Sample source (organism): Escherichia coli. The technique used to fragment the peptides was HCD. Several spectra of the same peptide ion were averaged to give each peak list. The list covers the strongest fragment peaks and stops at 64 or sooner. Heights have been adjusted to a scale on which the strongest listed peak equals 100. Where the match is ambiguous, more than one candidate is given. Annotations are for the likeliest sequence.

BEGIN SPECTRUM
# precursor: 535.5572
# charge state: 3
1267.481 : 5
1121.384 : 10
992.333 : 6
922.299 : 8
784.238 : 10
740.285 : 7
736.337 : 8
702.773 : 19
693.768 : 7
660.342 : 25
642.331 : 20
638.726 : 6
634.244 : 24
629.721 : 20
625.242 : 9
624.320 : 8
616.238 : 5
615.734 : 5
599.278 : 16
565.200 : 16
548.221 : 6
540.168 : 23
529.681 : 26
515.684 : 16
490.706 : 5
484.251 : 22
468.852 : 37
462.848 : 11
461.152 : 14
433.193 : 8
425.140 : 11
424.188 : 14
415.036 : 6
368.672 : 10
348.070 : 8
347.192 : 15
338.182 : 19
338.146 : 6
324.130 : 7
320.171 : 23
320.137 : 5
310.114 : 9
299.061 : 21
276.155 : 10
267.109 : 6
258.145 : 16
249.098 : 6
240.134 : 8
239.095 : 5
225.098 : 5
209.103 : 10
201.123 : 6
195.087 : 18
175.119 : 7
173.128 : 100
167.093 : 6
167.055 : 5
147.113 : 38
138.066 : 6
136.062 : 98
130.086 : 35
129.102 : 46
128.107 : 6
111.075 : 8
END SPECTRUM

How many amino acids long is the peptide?
14 residues long.

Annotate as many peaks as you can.
y1 147.11
y2 276.16
y3 347.19
y4 484.25
y5 599.28
y6 736.34
y6 2+ 368.67
y7 2+ 433.19
y8 2+ 490.71
y9 2+ 548.22
y11 1267.48
y11 2+ 634.24
y12 2+ 702.77
y12 3+ 468.85
b2 201.12
b3 338.18
b7 740.29
y1-H2O 129.10
y1-NH3 130.09
y2-H2O 258.15
y7-H2O 2+ 424.19
y12-H2O 2+ 693.77
b3-H2O 320.17
a2 173.13
int(HG-CO) 167.09
int(HG) 195.09
int(HA) 209.10
int(D[Methyl]H) 267.11
int(HGD) 310.11
int(HAE-H2O) 320.14
int(DHA) 324.13
int(HAE) 338.15
int(HGDD) 425.14

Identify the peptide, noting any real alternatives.
SIHGDDDD[Methyl]HDHAEK
ID confidence: 0.95
Other candidates: none found